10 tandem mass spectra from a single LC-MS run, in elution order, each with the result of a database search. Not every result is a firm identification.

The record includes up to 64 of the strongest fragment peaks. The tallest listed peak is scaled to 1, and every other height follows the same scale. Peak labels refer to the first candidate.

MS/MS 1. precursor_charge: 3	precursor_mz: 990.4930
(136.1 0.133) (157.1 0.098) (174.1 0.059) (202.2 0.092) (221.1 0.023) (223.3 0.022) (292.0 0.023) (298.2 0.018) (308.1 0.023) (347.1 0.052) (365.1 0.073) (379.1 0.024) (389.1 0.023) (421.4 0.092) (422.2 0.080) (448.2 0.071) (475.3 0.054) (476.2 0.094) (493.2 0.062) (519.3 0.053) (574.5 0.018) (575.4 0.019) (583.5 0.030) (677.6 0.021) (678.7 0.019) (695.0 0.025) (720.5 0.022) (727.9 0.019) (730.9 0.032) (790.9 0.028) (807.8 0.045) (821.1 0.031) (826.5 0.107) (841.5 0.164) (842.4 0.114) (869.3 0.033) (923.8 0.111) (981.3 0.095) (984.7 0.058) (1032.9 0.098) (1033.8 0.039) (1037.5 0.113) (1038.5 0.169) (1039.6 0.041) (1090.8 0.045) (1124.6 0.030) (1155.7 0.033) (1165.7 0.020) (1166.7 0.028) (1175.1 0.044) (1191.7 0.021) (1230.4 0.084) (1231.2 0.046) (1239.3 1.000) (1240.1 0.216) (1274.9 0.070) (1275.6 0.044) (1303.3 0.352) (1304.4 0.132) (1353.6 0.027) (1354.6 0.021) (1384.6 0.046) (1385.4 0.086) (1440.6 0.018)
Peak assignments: y7 (841.5); y7^2 (421.4); y9 +PV (1037.5); y9^2 (519.3); y10 +Q (1165.7); y10^2 (583.5); y12 +ST (1353.6); y14^2 +QV (790.9); y18^2 (1032.9); y19^2 +D (1090.8); y22^2 +PAE (1239.3); y22^3 (826.5); y23^2 +A (1274.9); y24^2 +G (1303.3); y25^3 +Y (923.8); b2 +NS (202.2); b3 +Y (365.1); b5 +GA (493.2); b12 (1275.6); y22-18^2 (1230.4); b3-18 (347.1); b5-18 (475.3); b5-17 (476.2); a2 (174.1); Imm-Y (136.1); y7+i (842.4); y12+i (1354.6)
Candidates:
* NSYGAPAEDIKQ(+0.98)NQVSTQPVPQEPSRK: very low, 20%
* NSYGAPAEDIKQN(+0.98)QVSTQPVPQEPSRK: very low, 15%
* another sequence or form: moderate, 65%
Localization is not certain.

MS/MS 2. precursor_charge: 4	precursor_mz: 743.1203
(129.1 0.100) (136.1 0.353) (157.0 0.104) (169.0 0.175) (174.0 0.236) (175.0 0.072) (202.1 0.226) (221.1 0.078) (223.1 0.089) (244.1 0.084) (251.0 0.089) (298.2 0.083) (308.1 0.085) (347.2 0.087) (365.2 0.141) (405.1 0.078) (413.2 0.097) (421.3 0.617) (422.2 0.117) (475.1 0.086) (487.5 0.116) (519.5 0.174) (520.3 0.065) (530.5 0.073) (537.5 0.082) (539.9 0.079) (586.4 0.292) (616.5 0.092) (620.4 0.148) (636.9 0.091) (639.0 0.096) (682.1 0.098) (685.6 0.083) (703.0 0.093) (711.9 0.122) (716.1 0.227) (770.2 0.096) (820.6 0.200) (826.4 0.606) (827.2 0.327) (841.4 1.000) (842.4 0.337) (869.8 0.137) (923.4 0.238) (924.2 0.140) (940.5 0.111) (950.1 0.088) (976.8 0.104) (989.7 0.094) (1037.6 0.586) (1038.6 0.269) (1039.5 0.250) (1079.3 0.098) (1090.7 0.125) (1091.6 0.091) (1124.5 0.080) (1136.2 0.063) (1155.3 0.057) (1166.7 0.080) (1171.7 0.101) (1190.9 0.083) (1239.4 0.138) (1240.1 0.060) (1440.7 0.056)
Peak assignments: y4 (487.5); y4^2 (244.1); y5 +E (616.5); y7 +PQ (841.4); y7^2 (421.3); y8 +V (940.5); y9 +P (1037.6); y9^2 (519.5); y10 +Q(+0.98) (1166.7); y17^2 (976.8); y19^2 +DI (1090.7); y20^2 +E (1155.3); y21^2 +A (1190.9); y22^2 +P (1239.4); y22^3 (826.4); b2 +NS (202.1); b3 +Y (365.2); y1-18 (129.1); b3-18 (347.2); b4-17 (405.1); a2 (174.0); Imm-Y (136.1); y7+i (842.4); y9+i (1038.6)
Candidates:
* NSYGAPAEDIKQNQVSTQ(+0.98)PVPQEPSRK: low, 45%
* NSYGAPAEDIKQN(+0.98)QVSTQPVPQEPSRK: very low, 25%
* NSYGAPAEDIKQNQ(+0.98)VSTQPVPQEPSRK: very low, 15%
* NSYGAPAEDIKQ(+0.98)NQVSTQPVPQEPSRK: very low, 10%
Localization is not certain.

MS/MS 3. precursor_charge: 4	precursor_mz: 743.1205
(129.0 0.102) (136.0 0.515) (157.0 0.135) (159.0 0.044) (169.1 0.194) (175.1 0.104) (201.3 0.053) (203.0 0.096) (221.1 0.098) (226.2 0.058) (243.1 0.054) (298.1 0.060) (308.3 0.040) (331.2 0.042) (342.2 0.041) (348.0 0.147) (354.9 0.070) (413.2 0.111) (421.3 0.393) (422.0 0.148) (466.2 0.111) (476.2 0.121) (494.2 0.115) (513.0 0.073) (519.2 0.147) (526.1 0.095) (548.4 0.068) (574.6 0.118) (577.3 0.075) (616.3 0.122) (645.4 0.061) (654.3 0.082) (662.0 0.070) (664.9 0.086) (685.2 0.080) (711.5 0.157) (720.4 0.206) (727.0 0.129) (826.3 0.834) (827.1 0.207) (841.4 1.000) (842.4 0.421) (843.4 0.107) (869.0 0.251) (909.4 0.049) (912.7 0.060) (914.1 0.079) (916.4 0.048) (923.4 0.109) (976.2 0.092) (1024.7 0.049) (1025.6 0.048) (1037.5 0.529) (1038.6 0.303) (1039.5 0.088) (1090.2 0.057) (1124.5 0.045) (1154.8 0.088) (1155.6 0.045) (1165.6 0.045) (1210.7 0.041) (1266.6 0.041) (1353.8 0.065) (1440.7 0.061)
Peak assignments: y5 (616.3); y7 +PQ (841.4); y7^2 (421.3); y9 +PV (1037.5); y9^2 (519.2); y10 +Q (1165.6); y11 +T (1266.6); y12 +S (1353.8); y13^2 +V (727.0); y17^2 (976.2); y19^2 +DI (1090.2); y20^2 +E (1154.8); y22^3 +PA (826.3); y24^3 +GA (869.0); b2 +N(+0.98)S (203.0); b5 +YGA (494.2); y1-18 (129.0); b3-18 (348.0); b5-18 (476.2); a2 (175.1); a5 (466.2); y25^3 or y8-17 (923.4); Imm-Y (136.0); y7+i (842.4); y9+i (1038.6)
Candidates:
* N(+0.98)SYGAPAEDIKQNQVSTQPVPQEPSRK: high, 95%

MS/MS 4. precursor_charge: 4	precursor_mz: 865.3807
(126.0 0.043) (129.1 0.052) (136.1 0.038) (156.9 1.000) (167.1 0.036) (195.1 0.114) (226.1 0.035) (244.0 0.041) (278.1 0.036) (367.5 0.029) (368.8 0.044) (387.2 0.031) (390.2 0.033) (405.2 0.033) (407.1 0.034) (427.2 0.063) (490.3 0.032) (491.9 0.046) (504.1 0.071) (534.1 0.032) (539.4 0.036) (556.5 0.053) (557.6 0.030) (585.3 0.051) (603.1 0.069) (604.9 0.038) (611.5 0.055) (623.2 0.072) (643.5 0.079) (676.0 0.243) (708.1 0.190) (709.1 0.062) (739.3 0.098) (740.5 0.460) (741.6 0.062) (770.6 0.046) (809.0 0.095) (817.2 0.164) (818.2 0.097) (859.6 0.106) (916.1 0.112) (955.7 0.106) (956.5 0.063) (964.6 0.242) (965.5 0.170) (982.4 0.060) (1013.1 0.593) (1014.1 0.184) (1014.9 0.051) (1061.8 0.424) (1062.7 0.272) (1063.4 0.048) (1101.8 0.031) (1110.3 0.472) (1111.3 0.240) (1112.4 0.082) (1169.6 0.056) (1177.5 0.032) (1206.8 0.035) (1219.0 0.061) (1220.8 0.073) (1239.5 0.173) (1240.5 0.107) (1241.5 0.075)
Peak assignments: y3 +RHD (427.2); y5 +PV (623.2); y10 (1169.6); y10^2 (585.3); y11 +A (1240.5); y18^2 (1013.1); y18^3 (676.0); y19^2 +P (1061.8); y20^3 +P (740.5); b2 +GH (195.1); b7 (739.3); b9 +NE (982.4); b11 +EQ (1239.5); a2 (167.1); b20^2 or y20^2 (1110.3); Imm-Y (136.1); y11+i (1241.5)
Candidates:
* GHPNYGLNEEQPPPPPYSDQ(+0.98)ACGEEQPVRHD: very low, 35%
* GHPNYGLNEEQPPPPPYSDQACGEEQPVRHD picked at isotope +1: very low, 30%
* another sequence or form: very low, 35%

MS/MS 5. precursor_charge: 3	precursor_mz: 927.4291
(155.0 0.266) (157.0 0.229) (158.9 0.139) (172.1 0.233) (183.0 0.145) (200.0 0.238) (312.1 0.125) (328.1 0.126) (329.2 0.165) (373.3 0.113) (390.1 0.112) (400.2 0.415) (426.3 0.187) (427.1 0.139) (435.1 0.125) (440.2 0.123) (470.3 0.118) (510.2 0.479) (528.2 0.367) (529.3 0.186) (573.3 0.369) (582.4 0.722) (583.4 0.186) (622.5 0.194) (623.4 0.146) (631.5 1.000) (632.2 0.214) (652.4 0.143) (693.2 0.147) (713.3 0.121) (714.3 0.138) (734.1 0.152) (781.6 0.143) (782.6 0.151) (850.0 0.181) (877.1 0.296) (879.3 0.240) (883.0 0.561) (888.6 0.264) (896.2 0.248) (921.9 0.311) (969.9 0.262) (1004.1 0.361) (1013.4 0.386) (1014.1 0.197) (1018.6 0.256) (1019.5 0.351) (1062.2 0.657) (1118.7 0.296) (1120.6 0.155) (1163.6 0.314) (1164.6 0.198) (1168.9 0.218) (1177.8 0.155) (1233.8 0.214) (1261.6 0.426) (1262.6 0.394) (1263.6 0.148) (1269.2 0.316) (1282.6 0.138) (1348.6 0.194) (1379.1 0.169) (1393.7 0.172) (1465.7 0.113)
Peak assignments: y3 +PRK (400.2); y7 (879.3); y7^2 (440.2); y11 (1261.6); y11^2 (631.5); y12 +S (1348.6); y19^2 (1018.6); y20^2 +S (1062.2); y21^2 +I (1118.7); y22^2 +T (1168.9); b2 +QA (200.0); b3 +E (329.2); b7^2 (373.3); y11-98 (1163.6); y11-98^2 (582.4); y17-98^2 (877.1); y23-98^2 (1177.8); b2-17 (183.0); b3-17 (312.1); a2 (172.1); y11+i (1262.6)
Candidates:
* QAEDTISNASSQLSSPPTSPQSS(+79.97)PRK: high, 85%
* QAEDTISNASSQLSSPPTSPQS(+79.97)SPRK: very low, 10%
Localization is not certain.

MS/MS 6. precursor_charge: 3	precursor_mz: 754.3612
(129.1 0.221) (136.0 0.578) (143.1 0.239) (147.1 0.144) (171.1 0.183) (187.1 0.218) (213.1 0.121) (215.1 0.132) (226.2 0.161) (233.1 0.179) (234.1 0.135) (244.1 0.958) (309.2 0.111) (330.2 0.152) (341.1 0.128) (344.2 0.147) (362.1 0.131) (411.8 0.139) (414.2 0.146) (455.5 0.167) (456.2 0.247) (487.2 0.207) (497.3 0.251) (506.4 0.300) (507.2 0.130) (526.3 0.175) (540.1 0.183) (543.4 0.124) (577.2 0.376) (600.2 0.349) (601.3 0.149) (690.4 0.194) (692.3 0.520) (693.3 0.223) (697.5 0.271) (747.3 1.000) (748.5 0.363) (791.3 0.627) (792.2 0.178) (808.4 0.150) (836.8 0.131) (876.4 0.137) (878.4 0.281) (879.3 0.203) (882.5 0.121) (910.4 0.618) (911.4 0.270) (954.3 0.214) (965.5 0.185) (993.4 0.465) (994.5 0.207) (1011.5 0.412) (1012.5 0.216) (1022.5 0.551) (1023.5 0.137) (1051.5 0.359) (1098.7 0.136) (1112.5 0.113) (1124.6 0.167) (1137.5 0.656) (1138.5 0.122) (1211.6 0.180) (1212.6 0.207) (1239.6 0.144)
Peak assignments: y1 +K (147.1); y2 +S (234.1); y3 +Q (362.1); y5 +SQ (577.2); y6 +D (692.3); y7 +V (791.3); y8 +S (878.4); y9 +S (965.5); y10 +G (1022.5); y11 +N(+0.98) (1137.5); b4 (487.2); b4^2 (244.1); b5 +L (600.2); b6 +F (747.3); b7 +Y (910.4); b8 +T (1011.5); b8^2 (506.4); b9 +L (1124.6); b10 +N(+0.98) (1239.6); y1-18 (129.1); y3-18 (344.2); b3-17 (341.1); b8-18 (993.4); a3 (330.2); Imm-Y (136.0); b5+i (601.3); y6+i (693.3); b6+i (748.5); y7+i (792.2); y8+i (879.3); b7+i (911.4); b8+i (1012.5); y10+i (1023.5); y11+i (1138.5)
Candidates:
* NRSELFYTLN(+0.98)GSSVDSQQSK: high, 90%

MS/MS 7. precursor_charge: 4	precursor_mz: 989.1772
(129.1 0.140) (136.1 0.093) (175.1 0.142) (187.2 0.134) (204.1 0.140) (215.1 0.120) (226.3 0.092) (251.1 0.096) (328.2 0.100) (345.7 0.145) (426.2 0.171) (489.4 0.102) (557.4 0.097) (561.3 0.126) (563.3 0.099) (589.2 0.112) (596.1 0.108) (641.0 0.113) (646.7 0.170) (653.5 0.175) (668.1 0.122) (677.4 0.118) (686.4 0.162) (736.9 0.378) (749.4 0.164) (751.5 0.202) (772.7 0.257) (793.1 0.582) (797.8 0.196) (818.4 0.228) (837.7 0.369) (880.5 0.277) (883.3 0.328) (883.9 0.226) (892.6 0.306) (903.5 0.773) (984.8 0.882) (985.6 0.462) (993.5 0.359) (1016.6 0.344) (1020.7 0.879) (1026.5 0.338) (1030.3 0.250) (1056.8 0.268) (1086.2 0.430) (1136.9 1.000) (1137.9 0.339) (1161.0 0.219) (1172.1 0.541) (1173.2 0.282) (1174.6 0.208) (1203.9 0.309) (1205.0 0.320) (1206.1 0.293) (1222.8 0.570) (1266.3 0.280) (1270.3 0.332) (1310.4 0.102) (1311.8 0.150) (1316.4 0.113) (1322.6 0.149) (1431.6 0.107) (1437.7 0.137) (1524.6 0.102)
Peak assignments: nothing assigned
Candidates: no confident match

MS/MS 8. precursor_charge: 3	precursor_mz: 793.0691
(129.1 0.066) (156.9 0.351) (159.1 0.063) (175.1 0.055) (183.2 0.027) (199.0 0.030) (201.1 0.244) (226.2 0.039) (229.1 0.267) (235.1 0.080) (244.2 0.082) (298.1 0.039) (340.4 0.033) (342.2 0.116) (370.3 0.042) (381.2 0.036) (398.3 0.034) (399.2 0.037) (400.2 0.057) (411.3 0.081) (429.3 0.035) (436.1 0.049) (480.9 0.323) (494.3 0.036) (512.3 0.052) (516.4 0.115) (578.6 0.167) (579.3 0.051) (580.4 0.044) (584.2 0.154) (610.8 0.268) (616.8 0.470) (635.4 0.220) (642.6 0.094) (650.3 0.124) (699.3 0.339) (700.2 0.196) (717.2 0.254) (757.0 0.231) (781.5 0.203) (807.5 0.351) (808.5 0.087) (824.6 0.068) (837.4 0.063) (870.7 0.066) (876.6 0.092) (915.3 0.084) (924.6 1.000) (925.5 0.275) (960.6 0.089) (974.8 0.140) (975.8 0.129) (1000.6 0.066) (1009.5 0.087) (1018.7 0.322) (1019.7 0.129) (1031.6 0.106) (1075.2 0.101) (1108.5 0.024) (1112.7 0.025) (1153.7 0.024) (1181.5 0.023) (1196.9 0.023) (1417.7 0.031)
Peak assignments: y1 +R (175.1); y3 +PQ (400.2); y8 (960.6); y8^2 (480.9); y11^2 +PPD (635.4); y13^2 +GA (699.3); y14^2 +N(+0.98) (757.0); y15^2 +T (807.5); y17^2 +PH (924.6); y17^3 (616.8); y18^2 +T (974.8); y18^3 (650.3); y19^2 +S (1018.7); y20^2 +L (1075.2); y20^3 (717.2); b2 +DL (229.1); b3 +L (342.2); b4 +S (429.3); b11 (1108.5); b14 +PPD (1417.7); b16^2 +SG (781.5); y1-18 (156.9); b4-18 (411.3); b5-18 (512.3); a8 (837.4); a2 or y3^2 (201.1); a10 or y19-18^2 (1009.5)
Candidates:
* DLLSTPHTN(+0.98)GAPPDSGFLRPQR: high, 95%

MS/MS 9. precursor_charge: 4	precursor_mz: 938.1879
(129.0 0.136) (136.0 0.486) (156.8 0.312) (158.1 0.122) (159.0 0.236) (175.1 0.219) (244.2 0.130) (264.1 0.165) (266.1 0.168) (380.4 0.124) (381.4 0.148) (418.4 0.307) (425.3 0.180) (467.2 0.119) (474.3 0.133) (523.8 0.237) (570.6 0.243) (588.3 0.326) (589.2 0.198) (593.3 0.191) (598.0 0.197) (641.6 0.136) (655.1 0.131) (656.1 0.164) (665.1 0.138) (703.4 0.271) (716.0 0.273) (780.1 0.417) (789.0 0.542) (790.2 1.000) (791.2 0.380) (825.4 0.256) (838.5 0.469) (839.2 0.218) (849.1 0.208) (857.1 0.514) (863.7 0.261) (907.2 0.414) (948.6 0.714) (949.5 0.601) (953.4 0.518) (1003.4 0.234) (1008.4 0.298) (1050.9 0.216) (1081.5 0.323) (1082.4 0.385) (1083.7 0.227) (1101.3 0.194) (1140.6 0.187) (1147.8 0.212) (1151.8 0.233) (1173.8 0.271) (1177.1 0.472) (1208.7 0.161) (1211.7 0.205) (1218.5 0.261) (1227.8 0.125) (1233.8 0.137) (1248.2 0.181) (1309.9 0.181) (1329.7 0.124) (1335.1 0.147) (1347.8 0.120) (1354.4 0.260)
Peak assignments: y1 +R (175.1); y3 +SY (425.3); y4 +Y (588.3); y6 +SD (790.2); y7 +Y (953.4); y8 +Q (1081.5); y22^2 (1211.7); b2 +KH (266.1); b5 +Q(+0.98)VV (593.3); b9^2 (523.8); b12^2 +PAN (665.1); b14^2 +TF (789.0); b15^2 +V (838.5); b19^2 (1003.4); b26^2 (1335.1); y5 or b6-18 (703.4); Imm-Y (136.0); y6+i (791.2)
Candidates:
* KHQ(+0.98)VVQDLPPANTFVGTGDTTSTGSEQYSDYSYR: low, 50%
* KHQVVQ(+0.98)DLPPANTFVGTGDTTSTGSEQYSDYSYR: very low, 20%
* KHQVVQDLPPAN(+0.98)TFVGTGDTTSTGSEQYSDYSYR: very low, 20%
Localization is not certain.

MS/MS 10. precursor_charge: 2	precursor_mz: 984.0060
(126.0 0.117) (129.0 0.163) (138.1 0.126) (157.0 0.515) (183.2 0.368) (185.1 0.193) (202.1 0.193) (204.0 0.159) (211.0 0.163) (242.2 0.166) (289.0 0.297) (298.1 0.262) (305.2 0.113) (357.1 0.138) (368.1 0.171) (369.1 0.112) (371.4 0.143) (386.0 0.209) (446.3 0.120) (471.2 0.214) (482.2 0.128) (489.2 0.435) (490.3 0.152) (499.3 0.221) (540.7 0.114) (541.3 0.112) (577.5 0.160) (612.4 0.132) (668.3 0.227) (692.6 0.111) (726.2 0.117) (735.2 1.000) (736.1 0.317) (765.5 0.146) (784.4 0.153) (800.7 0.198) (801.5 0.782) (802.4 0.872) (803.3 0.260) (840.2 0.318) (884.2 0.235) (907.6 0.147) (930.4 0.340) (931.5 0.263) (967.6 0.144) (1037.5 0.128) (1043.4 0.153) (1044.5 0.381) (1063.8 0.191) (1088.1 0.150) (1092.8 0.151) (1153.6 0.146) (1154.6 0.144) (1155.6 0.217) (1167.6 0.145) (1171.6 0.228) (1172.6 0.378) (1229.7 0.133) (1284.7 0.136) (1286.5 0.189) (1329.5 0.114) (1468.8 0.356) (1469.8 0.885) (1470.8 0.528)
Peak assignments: y3 +ASK (305.2); y5 +PS (489.2); y8 +PQS (801.5); y9 +Q(+0.98) (930.4); y10 +L (1043.4); y11 +Q (1171.6); y12 +I (1284.7); y14 +PS (1468.8); y14^2 (735.2); y16^2 +PL (840.2); b2 +SN (202.1); b3 +S (289.0); b4 +P (386.0); b5 +L (499.3); b10 (1037.5); y1-18 (129.0); y8-17 (784.4); y11-18 (1153.6); y11-18^2 (577.5); b2-17 (185.1); b4-18 (368.1); b5-17 (482.2); y5+i (490.3)
Candidates:
* SNSPLPSIQLQ(+0.98)PQSPSASK: moderate, 70%
* SNSPLPSIQLQPQ(+0.98)SPSASK: very low, 20%
Localization is not certain.

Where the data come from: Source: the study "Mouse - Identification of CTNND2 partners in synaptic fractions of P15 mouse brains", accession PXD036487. Sample species: Mus musculus. Sample conditions: strain: Swiss; material: brain synaptic membrane fraction; time: postnatal day 15. Protein cleavage by trypsin. Acquisition details: instrument Orbitrap Fusion, fragmentation HCD. Fragment m/z values are accurate only to about 0.5.